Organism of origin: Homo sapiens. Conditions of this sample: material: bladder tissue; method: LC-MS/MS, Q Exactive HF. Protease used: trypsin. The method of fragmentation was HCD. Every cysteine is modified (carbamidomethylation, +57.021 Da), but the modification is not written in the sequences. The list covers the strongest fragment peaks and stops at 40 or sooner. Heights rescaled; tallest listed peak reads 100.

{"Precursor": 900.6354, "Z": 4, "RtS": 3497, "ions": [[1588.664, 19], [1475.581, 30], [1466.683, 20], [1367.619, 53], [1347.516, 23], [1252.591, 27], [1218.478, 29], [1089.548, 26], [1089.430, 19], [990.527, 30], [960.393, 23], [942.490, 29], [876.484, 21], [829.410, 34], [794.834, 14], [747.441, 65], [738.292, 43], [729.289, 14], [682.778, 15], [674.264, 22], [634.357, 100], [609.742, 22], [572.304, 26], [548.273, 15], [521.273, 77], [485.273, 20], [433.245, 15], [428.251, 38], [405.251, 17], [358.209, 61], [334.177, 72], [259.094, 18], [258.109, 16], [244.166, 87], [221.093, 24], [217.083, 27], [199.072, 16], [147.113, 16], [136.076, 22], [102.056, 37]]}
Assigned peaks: E immonium (102.056), Y immonium (136.076), y1+ (147.113), internal SE-H2O (199.072), internal SE (217.083), y2+ (244.166), internal EQ (258.109), internal EE (259.094), y3+ (358.209), y4+ (521.273), b10++ (609.742), y5+ (634.357), b11++ (674.264), b12-H2O++ (729.289), b12++ (738.292), y6+ (747.441), b13++ (794.834), y7+ (876.484), b8+ (960.393), y8+ (990.527), b9+ (1089.430), b10+ (1218.478), b11+ (1347.516), b12+ (1475.581), b13+ (1588.664)
Potential peptides:
#1 TGEEREEEEEEQISESESEDEENEIIYNPK	probable
Elemental formula: C146H223N37O69; Theoretical neutral mass: 3598.5078 Da; Error: +1.3 ppm; From protein: Splicing factor 3A subunit 3 (SF3A3, Q12874); Neutral mass: 3598.512 Da; Order not fixed by the main ion series: T1-E8, S14-E22